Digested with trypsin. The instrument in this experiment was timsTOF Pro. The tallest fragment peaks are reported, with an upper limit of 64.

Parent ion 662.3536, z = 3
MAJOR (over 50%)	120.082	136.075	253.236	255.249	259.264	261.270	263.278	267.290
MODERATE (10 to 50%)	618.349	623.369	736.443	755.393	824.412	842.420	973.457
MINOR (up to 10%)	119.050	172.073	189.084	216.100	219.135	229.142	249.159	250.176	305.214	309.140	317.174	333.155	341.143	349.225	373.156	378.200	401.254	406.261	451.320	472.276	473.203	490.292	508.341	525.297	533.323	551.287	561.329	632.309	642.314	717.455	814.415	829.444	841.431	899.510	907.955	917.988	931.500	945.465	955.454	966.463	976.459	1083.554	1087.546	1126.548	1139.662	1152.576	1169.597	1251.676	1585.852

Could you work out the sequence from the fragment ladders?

The neutral mass of the precursor (m/z 662.3536, 3+) is 1984.039 Da.

We read the y series from the C-terminus, starting from water plus a proton (19.018):
y1 451.320: +432.302 = K(+304.21)
y2 508.341: +57.021 = G
y3 623.369: +115.028 = D
y4 736.443: +113.074 = L/I
y5 899.510: +163.067 = Y
What remains between the final y ion and the whole peptide (MH+)? 1085.54 = an unresolved gap

From the N-terminus, the b series, with one proton (1.007) as its origin:
b1 406.261: +405.254 = T with the terminal +304.21
b? 755.393: +349.132 = a gap that fits W + Y (order open)
b? 842.420: +87.027 = S
b? 973.457: +131.037 = M

From b 973.457, y 899.510 and the neutral mass: 113.09 = L/I

These singly charged ions give only part of the sequence: [TMTpro]-T<gap 349.132>SMLYLDGK[TMTpro]. L = Leu or Ile.

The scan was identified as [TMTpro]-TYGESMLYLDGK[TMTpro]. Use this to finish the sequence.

Gap 349.132 -> YGE (349.127)
The peptide's calculated mass is 1984.047 Da.

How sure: 0.99
Fragment matches: Imm-Y (136.075); b5 (842.420); y3 (623.369); b6 (973.457); b4 (755.393); b5-H2O (824.412); y4 (736.443); tag ion (305.214); y5 (899.510); a6 (945.465); y2 (508.341); y1 (451.320); b6-H2O (955.454); b1 (406.261)